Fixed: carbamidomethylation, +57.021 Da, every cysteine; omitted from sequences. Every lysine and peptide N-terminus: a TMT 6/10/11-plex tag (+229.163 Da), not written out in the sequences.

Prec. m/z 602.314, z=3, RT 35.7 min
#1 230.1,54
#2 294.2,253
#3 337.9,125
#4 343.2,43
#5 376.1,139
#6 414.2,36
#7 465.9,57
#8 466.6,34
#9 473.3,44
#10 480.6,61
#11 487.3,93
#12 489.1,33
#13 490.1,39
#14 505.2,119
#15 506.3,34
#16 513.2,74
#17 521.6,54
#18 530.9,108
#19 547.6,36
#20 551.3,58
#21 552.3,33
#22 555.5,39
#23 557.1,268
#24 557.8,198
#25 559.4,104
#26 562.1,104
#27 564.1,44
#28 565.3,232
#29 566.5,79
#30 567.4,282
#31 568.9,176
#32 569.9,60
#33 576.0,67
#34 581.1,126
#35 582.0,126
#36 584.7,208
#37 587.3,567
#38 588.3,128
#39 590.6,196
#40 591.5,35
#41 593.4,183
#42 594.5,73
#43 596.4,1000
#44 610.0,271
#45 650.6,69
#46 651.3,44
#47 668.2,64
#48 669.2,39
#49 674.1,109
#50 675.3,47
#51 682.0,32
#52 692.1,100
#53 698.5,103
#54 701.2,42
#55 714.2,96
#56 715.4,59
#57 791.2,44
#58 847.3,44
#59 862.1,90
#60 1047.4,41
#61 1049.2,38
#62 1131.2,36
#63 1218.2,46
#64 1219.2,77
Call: NSPLDCGSASPNK
Assignment confidence: 0.90
Calculated mass: 1803.9191 Da
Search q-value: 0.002
Protein: Ankyrin repeat domain-containing protein 17 (Ankrd17, Q99NH0)
Neutral mass: 1803.920 Da
Explained peaks: 596.4 -> prec-H2O+++, 587.3 -> y3, 610.0 -> b10++, 557.1 -> b9-H2O++, 294.2 -> y3++, 376.1 -> y1, 588.3 -> y3 isotope, 337.9 -> y4++, 674.1 -> y4, 530.9 -> b8++, 487.3 -> b7++, 675.3 -> y4 isotope, 490.1 -> y2, 1049.2 -> y8, 1131.2 -> b9

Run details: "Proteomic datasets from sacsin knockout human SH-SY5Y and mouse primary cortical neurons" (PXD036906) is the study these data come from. The sample was sourced from Mus musculus. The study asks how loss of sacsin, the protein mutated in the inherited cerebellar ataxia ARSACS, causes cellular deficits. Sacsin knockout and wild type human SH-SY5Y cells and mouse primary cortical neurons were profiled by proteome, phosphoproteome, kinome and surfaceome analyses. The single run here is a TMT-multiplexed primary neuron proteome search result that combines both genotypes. The digestion used trypsin. Fragmentation by CID. Fragments were measured at unit resolution, so match them within 0.5 m/z.